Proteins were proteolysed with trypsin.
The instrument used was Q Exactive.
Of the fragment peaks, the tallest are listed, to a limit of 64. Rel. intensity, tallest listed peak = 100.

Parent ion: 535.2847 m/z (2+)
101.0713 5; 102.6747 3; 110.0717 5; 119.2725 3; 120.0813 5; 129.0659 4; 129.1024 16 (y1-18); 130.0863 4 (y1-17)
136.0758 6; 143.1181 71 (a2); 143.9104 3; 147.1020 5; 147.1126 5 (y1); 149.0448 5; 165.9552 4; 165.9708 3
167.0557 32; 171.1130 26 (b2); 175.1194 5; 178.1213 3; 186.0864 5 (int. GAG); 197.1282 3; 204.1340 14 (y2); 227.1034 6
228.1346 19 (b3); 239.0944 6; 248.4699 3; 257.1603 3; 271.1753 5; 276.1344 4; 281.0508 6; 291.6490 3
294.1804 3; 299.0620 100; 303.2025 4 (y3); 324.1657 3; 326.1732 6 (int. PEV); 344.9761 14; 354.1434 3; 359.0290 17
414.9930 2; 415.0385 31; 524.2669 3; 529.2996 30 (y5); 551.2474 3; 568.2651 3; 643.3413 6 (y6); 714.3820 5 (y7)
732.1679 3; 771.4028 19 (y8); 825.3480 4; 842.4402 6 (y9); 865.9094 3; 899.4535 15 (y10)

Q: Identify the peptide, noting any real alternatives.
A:
1) GLGAGANPEVGK (99%)

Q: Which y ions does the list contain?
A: y1, y2, y3, y5, y6, y7, y8, y9 and y10.

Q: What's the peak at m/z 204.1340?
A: The annotation at m/z 204.1340 is y2, which stands for the last 2 residues (GK), charge 1+.

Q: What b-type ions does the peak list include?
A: b2 and b3.